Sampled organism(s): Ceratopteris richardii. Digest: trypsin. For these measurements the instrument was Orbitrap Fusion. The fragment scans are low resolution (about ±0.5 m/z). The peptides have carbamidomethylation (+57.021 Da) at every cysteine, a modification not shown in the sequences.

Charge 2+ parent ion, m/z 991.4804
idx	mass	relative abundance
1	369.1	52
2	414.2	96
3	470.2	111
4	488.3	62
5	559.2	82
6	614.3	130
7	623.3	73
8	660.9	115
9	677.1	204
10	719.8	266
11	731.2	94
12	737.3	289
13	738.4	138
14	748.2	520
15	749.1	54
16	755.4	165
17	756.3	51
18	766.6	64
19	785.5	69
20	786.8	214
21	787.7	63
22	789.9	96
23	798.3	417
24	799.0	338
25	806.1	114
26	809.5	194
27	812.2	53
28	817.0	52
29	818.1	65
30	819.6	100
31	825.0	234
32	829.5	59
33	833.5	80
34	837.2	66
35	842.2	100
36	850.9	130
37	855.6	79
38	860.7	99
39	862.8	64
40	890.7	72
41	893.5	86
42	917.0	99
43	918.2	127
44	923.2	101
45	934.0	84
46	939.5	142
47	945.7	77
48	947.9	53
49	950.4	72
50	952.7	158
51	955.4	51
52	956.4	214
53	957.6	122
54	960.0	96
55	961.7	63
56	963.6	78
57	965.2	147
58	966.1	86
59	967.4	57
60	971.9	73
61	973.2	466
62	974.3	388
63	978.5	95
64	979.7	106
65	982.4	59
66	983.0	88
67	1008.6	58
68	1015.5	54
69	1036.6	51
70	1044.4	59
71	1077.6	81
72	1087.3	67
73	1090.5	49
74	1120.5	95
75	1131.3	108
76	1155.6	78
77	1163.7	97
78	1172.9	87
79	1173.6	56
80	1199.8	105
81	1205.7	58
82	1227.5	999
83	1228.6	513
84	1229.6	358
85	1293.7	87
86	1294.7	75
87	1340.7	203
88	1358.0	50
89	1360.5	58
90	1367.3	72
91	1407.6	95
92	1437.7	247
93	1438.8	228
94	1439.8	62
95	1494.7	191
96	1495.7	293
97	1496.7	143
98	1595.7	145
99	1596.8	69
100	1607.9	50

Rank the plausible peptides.
SDALTGPLPSSFGEM[Oxidation]TSLR
Posterior probability: 99%

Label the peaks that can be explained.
[(369.1, "b4-H2O"), (470.2, "b5-H2O"), (488.3, "b5"), (614.3, "a7 or y11^2"), (623.3, "y5"), (737.3, "b8-H2O"), (738.4, "b8-H2O+i"), (748.2, "y14^2"), (755.4, "b8"), (756.3, "b8+i"), (798.3, "y15^2"), (939.5, "b10"), (947.9, "y18^2"), (956.4, "y8"), (957.6, "y8+i"), (1008.6, "b11-H2O"), (1155.6, "b12-H2O"), (1173.6, "b12"), (1227.5, "y11"), (1228.6, "y11+i"), (1340.7, "y12"), (1437.7, "y13"), (1438.8, "y13+i"), (1494.7, "y14"), (1595.7, "y15"), (1596.8, "y15+i")]

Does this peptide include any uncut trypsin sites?
No, none.

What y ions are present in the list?
y5, y8, y11, y12, y13, y14, y15 and y18.

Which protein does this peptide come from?
Leucine-rich repeat-containing N-terminal plant-type domain-containing protein (KP509_11G004000, A0A8T2TRD9), residues 200 to 218; the same sequence is also encoded elsewhere (other genes: 1).